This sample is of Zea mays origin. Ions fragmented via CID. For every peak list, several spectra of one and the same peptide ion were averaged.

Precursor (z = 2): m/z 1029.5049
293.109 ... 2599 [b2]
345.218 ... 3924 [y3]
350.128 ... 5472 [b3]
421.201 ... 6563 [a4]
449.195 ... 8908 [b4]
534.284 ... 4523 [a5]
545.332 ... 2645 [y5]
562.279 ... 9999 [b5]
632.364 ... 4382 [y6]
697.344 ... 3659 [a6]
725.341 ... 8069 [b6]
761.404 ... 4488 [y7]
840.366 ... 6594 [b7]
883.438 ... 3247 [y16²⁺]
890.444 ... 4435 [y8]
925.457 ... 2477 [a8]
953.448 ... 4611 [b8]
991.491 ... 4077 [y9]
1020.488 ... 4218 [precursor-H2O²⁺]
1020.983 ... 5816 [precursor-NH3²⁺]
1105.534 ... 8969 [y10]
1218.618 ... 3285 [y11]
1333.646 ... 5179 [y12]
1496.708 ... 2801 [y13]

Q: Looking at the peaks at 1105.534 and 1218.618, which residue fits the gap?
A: Observed 113.084, residue mass 113.084, matched to leucine or isoleucine (L/I).

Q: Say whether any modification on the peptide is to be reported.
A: Nope.

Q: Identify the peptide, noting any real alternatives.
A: YEGVLYDINTEESSIGLR
Probability correct: 0.99
Alternative assignments: -

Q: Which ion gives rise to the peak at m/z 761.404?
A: m/z 761.404, ion y7, the last 7 residues (ESSIGLR), charge 1+.